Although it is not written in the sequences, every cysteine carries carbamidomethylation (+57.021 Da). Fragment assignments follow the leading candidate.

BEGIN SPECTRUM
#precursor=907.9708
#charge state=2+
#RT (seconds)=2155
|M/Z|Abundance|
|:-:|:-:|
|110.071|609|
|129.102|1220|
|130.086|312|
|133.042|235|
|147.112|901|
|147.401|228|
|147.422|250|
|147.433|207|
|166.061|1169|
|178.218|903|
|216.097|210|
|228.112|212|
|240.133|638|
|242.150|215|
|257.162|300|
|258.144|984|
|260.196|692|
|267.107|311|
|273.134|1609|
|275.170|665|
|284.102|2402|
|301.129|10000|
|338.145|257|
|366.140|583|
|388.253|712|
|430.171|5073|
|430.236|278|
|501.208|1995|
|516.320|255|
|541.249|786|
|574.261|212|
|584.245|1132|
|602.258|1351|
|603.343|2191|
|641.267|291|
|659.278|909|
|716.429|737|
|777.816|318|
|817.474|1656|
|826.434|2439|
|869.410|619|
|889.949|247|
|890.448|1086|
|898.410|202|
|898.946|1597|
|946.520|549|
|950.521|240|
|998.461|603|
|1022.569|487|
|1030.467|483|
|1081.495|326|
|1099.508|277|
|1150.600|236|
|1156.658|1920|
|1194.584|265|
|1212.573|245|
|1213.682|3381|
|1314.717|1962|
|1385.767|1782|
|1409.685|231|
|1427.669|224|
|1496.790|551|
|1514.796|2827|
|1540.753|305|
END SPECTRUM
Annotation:
  147.112 y1+
  275.170 y2+
  388.253 y3+
  516.320 y4+
  603.343 y5+
  716.429 y6+
  817.474 y7+
  946.520 y8+
  1156.658 y10+
  1213.682 y11+
  1314.717 y12+
  1385.767 y13+
  1514.796 y14+
  826.434 y15++
  301.129 b2+
  430.171 b3+
  501.208 b4+
  602.258 b5+
  659.278 b6+
  869.410 b8+
  998.461 b9+
  1099.508 b10+
  1212.573 b11+
  1427.669 b13+
  1540.753 b14+
  129.102 y1-H2O+
  130.086 y1-NH3+
  257.162 y2-H2O+
  258.144 y2-NH3+
  1496.790 y14-H2O+
  584.245 b5-H2O+
  641.267 b6-H2O+
  1081.495 b10-H2O+
  541.249 b10-H2O++
  1194.584 b11-H2O+
  1409.685 b13-H2O+
  273.134 a2+
  574.261 a5+
  898.946 precursor-H2O++
  216.097 internal-SQ
  242.150 internal-QL
  267.107 internal-HE
  338.145 internal-HEA
  430.236 internal-TISQ
  110.071 immonium H
Proposed peptide: YHEATGPLETISQLQK 99%
PTMs: none
Elemental formula: C80H127N21O27
Calculated monoisotopic mass: 1813.9210 Da
Precursor mass error: +3.3 ppm
Bond coverage: 14 of 15
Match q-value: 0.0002
Observed mass: 1813.927 Da

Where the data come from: Experimental condition: run type: standard; material: synthetic tryptic peptide pool. Fragment spectra were generated by HCD and measured on Orbitrap Fusion ETD. These are synthetic peptides, not a digest.